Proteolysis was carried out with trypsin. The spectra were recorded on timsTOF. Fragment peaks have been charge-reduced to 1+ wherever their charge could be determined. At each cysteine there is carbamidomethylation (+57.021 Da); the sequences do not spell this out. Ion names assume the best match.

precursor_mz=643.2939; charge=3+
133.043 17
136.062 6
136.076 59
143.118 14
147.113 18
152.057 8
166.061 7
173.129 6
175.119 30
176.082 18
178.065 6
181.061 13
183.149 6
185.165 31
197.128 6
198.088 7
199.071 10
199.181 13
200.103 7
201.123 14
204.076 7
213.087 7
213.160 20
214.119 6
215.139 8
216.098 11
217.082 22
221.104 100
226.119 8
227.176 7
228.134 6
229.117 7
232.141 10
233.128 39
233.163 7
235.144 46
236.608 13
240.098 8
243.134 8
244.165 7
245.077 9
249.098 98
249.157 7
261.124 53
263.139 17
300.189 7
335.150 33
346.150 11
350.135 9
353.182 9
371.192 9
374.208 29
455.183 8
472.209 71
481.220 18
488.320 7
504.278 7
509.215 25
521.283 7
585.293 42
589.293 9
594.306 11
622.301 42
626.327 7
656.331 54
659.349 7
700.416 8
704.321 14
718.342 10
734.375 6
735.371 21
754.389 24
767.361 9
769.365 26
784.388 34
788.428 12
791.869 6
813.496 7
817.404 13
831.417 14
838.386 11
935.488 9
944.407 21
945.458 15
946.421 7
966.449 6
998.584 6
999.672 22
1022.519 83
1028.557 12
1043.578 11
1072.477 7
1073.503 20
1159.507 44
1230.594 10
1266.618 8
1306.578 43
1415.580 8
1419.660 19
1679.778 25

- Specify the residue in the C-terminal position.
  Arginine, symbol R.

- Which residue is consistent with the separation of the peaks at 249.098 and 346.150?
  The gap is 97.052, which matches proline (P), residue mass 97.053.

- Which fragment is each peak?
  175.12 [y1]; 335.15 [y2]; 472.21 [y3]; 236.61 [y3 2+]; 585.29 [y4]; 656.33 [y5]; 784.39 [y6]; 1072.48 [y8]; 1159.51 [y9]; 1306.58 [y10]; 1419.66 [y11]; 791.87 [y12 2+]; 1679.78 [y13]; 249.10 [b2]; 346.15 [b3]; 509.22 [b4]; 622.30 [b5]; 769.37 [b6]; 455.18 [y3-NH3]; 767.36 [y6-NH3]; 838.39 [b7-H2O]; 966.45 [b8-H2O]; 221.10 [a2]; 481.22 [a4]; 594.31 [a5]; 198.09 [internal-SQ-H2O]; 200.10 [internal-QA]; 216.10 [internal-SQ]; 233.13 [internal-PY-CO]; 261.12 [internal-PY]; 374.21 [internal-PYL]; 133.04 [C(cam) immonium]; 136.08 [Y immonium]

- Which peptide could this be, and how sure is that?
  [Gln->pyro-Glu]-QHPYLFSQCQAIHCR (prob. 99%)

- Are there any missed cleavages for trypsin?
  Count: 0.